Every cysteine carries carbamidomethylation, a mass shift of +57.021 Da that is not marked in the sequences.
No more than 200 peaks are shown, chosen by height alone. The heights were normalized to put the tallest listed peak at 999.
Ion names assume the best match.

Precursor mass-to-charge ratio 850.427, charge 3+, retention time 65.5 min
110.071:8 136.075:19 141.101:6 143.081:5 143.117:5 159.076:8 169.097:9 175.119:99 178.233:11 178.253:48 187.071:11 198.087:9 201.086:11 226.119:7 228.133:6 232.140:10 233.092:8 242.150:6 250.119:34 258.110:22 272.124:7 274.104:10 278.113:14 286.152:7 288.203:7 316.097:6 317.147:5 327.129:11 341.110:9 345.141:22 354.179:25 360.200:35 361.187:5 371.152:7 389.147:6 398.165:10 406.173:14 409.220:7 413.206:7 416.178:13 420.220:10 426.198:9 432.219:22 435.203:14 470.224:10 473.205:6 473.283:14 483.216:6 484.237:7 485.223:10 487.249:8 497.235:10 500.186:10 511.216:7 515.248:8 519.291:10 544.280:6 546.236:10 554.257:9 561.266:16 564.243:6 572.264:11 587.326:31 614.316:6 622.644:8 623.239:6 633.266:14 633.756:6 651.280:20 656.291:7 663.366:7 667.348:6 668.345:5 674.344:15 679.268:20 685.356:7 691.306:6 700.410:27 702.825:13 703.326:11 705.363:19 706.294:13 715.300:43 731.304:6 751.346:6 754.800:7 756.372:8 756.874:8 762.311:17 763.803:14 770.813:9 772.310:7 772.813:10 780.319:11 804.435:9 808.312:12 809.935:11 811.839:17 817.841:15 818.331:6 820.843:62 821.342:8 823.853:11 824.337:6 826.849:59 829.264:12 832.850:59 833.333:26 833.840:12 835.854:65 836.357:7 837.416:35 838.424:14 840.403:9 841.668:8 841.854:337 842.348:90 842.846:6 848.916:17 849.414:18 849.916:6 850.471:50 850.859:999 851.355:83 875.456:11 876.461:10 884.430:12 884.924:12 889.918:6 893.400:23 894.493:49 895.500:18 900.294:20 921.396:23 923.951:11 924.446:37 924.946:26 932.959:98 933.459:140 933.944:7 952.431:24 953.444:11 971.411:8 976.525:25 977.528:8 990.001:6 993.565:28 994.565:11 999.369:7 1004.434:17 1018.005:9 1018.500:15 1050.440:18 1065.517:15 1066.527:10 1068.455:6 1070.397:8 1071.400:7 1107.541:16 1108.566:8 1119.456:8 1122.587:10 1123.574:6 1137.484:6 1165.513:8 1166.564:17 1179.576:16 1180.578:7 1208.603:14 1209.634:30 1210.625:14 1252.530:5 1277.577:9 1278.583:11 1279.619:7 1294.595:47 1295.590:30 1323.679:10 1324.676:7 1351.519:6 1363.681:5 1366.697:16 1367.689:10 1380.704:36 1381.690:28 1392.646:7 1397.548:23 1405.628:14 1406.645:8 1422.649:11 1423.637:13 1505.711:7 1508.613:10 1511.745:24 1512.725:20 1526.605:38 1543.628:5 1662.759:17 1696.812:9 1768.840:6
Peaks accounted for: 175.119 y(1) +R, 232.140 y(2) +G, 360.200 y(4) +GA, 473.283 y(5) +I, 587.326 y(6) +N, 700.410 y(7) +L, 894.493 y(9) +GH, 993.565 y(10) +V, 1209.634 y(12) +SE, 1323.679 y(13) +N, 1380.704 y(14) +G, 1511.745 y(15) +M, 756.372 y(15) 2+, 1696.812 y(17) +GQ, 884.430 y(18) 2+ +A, 932.959 y(19) 2+ +P, 1018.005 y(21) 2+ +GL, 159.076 b(2) +AS, 345.141 b(4) +GE, 416.178 b(5) +A, 515.248 b(6) +V, 572.264 b(7) +G, 685.356 b(8) +L, 286.152 y(3)-NH3, 976.525 y(10)-NH3, 1363.681 y(14)-NH3, 840.403 y(17)-NH3 2+, 923.951 y(19)-H2O 2+, 924.446 y(19)-NH3 2+, 198.087 b(3)-H2O, 327.129 b(4)-H2O, 398.165 b(5)-H2O, 497.235 b(6)-H2O, 554.257 b(7)-H2O, 667.348 b(8)-H2O, 317.147 a(4), 487.249 a(6), 226.119 internal-PAG, 228.133 internal-AVG, 242.150 internal-IGA, 258.110 internal-GEA, 274.104 internal-SGE, 354.179 internal-PAGQ, 110.071 imm(H), 668.345 b(8)-H2O M+1, 756.874 y(15) 2+ M+1, 895.500 y(9) M+1, 924.946 y(19)-NH3 2+ M+1, 933.459 y(19) 2+ M+1, 977.528 y(10)-NH3 M+1, 994.565 y(10) M+1, 1018.500 y(21) 2+ M+1, 1324.676 y(13) M+1
Candidate: ASGEAVGLPAGQMGNSEVGHLNIGAGR, probability 0.99
Modified residues: none
Theoretical neutral mass: 2548.2452 Da
Matched intensity: 24%
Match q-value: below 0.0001
Measured neutral mass: 2548.259 Da
Order not shown by the fragments: A1-S2, G3-E4, G11-Q12, S16-E17, G19-H20, G24-A25
Probable co-eluting peptide: NYQDNLDYLEAGER (2+), giving 278.113 b(2), 406.173 b(3), 432.219 y(4), 561.266 y(5), 674.344 y(6), 837.416 y(7), 1065.517 y(9), 1294.595 y(11), 1422.649 y(12)

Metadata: Sample organism: Moorella thermoacetica ATCC 39073. Proteolytic enzyme: trypsin. Tandem mass spectra were obtained on Orbitrap Fusion Lumos by means of HCD fragmentation.